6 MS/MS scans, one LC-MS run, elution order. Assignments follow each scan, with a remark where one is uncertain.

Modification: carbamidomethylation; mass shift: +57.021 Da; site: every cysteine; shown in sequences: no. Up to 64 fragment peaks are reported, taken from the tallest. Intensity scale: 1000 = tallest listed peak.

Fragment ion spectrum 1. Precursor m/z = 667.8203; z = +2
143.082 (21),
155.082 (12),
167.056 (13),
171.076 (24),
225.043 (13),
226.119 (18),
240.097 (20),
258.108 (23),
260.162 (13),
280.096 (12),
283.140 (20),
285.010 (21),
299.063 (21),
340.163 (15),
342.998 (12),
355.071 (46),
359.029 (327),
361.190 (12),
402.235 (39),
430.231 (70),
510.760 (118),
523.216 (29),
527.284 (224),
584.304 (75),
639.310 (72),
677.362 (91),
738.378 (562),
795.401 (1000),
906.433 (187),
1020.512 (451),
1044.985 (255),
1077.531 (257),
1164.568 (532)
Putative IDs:
  GP(ox)SGPQGPGGPP(ox)GP(ox)K: more likely than not
Labelled peaks:
- 143.082: a2
- 155.082: internal-GP
- 171.076: b2
- 226.119: internal-PQ
- 240.097: b3-H2O
- 258.108: b3
- 260.162: y2
- 283.140: internal-GPQ
- 340.163: internal-GPQG
- 430.231: y4
- 510.760: y11(2+)
- 523.216: b6-NH3
- 527.284: y5
- 584.304: y6
- 639.310: y14(2+)
- 738.378: y8
- 795.401: y9
- 906.433: y10-NH3
- 1020.512: y11
- 1077.531: y12
- 1164.568: y13

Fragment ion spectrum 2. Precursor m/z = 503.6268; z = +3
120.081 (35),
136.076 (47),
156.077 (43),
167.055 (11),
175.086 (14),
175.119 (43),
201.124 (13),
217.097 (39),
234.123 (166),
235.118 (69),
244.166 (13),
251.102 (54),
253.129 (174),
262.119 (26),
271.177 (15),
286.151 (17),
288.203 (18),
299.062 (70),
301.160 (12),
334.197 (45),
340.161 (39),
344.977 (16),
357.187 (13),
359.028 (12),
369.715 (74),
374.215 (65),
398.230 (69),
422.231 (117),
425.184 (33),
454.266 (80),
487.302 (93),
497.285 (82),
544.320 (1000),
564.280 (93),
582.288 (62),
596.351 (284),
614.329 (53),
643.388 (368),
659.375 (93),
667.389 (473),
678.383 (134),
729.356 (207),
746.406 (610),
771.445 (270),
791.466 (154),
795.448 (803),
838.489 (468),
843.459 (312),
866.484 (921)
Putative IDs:
  (carb)-TRPVVAAGAVGLAQR: more likely than not
Labelled peaks:
- 175.119: y1
- 286.151: y2-NH3
- 301.160: b2
- 334.197: b6(2+)
- 357.187: y3-NH3
- 369.715: b7(2+)
- 374.215: y3
- 398.230: b8(2+)
- 487.302: y4
- 497.285: b4
- 544.320: y5
- 596.351: b5
- 643.388: y6
- 667.389: b6
- 771.445: y8
- 795.448: b8
- 838.489: a9
- 866.484: b9

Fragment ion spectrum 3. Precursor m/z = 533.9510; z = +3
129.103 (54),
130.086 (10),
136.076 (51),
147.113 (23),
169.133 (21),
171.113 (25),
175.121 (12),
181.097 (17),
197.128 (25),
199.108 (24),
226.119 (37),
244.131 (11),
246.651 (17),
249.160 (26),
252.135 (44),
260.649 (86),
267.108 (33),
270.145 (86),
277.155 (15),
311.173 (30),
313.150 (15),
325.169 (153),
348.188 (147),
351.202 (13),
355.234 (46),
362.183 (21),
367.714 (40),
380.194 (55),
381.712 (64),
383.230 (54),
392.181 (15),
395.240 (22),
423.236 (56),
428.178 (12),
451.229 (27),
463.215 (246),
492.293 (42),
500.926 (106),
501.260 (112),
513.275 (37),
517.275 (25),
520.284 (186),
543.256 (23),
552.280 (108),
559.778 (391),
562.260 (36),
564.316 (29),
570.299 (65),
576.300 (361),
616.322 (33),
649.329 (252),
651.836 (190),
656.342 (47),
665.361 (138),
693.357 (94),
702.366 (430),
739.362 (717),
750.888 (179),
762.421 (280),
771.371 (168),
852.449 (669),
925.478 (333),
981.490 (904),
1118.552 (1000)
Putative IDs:
  VPTAIHQ(deam)LYLDSNK: almost certain
Precursor mass error: +0.5 ppm
Labelled peaks:
- 129.103: y1-H2O
- 130.086: y1-NH3
- 136.076: Imm-Y
- 147.113: y1
- 169.133: a2
- 171.113: internal-PT-CO
- 181.097: internal-PT-H2O
- 197.128: b2
- 199.108: internal-PT
- 244.131: y2-NH3
- 249.160: internal-LY-CO
- 252.135: internal-PTA-H2O
- 267.108: internal-HQ(deam)
- 270.145: internal-PTA
- 277.155: internal-LY
- 348.188: y3
- 351.202: b4-H2O
- 380.194: internal-IHQ(deam)
- 383.230: internal-PTAI
- 392.181: internal-YLD
- 423.236: internal-TAIH
- 451.229: internal-AIHQ(deam)
- 463.215: y4
- 500.926: y13(3+)
- 501.260: y13(3+) M+1
- 520.284: internal-PTAIH
- 543.256: internal-HQ(deam)LY
- 559.778: y9(2+)
- 576.300: y5
- 616.322: y10(2+)
- 649.329: internal-PTAIHQ(deam)
- 651.836: y11(2+)
- 693.357: y12-H2O(2+)
- 702.366: y12(2+)
- 739.362: y6
- 750.888: y13(2+)
- 852.449: y7
- 981.490: y8
- 1118.552: y9

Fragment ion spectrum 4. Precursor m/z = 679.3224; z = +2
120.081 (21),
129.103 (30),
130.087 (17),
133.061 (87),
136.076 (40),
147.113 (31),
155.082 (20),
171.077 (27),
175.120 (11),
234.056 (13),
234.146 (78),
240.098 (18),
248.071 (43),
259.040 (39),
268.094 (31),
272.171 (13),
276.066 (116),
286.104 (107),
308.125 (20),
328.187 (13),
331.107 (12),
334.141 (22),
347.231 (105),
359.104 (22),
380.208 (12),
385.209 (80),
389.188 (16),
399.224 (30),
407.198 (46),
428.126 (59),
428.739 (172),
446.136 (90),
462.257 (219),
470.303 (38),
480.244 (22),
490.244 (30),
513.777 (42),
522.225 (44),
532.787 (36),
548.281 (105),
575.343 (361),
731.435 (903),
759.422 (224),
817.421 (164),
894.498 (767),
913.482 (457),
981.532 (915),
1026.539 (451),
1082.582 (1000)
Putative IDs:
  N(deam)CTSYGVLDISK: highly likely
Precursor mass error: +5.2 ppm
Labelled peaks:
- 129.103: y1-H2O
- 130.087: y1-NH3
- 136.076: Imm-Y
- 147.113: y1
- 234.146: y2
- 248.071: a2
- 259.040: b2-NH3
- 276.066: b2
- 308.125: internal-SYG
- 328.187: internal-VLD
- 347.231: y3
- 359.104: b3-H2O
- 385.209: internal-GVLD
- 407.198: internal-SYGV
- 446.136: b4-H2O
- 462.257: y4
- 532.787: y10-H2O(2+)
- 575.343: y5
- 731.435: y7
- 894.498: y8
- 981.532: y9
- 1082.582: y10

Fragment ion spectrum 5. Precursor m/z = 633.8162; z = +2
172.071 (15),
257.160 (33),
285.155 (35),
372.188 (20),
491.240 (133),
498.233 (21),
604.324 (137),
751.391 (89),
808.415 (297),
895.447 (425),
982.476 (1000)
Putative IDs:
  (carb)-AGLSSGFIGCVR: highly likely
Precursor mass error: -0.6 ppm
Labelled peaks:
- 172.071: b2
- 257.160: a3
- 285.155: b3
- 372.188: b4
- 491.240: y4
- 498.233: b6-H2O
- 604.324: y5
- 751.391: y6
- 808.415: y7
- 895.447: y8
- 982.476: y9

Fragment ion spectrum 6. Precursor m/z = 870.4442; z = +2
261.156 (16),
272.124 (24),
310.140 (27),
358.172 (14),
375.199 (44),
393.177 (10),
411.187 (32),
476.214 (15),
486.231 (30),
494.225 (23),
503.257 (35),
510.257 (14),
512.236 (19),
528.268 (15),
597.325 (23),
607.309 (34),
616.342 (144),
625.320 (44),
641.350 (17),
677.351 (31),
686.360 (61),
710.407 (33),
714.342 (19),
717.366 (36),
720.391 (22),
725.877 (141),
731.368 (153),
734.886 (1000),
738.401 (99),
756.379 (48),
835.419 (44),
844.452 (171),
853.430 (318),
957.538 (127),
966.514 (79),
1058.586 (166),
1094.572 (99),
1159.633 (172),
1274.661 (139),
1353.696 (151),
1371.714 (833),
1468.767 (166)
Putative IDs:
  (carb)-DLPPDTTLLDLQNNK: highly likely
Precursor mass error: +0.1 ppm
Labelled peaks:
- 261.156: y2
- 272.124: b2
- 310.140: internal-PPD
- 358.172: y3-NH3
- 375.199: y3
- 411.187: internal-PPDT
- 486.231: y4-NH3
- 503.257: y4
- 512.236: internal-PPDTT
- 528.268: internal-PDTTL
- 616.342: y5
- 625.320: internal-PPDTTL
- 641.350: internal-PDTTLL
- 677.351: y12-H2O(2+)
- 686.360: y12(2+)
- 714.342: y6-NH3
- 725.877: y13-H2O(2+)
- 731.368: y6
- 734.886: y13(2+)
- 844.452: y7
- 957.538: y8
- 1058.586: y9
- 1159.633: y10
- 1274.661: y11
- 1353.696: y12-H2O
- 1371.714: y12
- 1468.767: y13

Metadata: Taxonomy: Homo sapiens. Recorded for this sample: clinical group: ovarian cancer metastasis; extract: ECM enrichment, urea solubilization, trypsin digest. Digested with trypsin. The mass spectrometer used for acquisition was Q Exactive.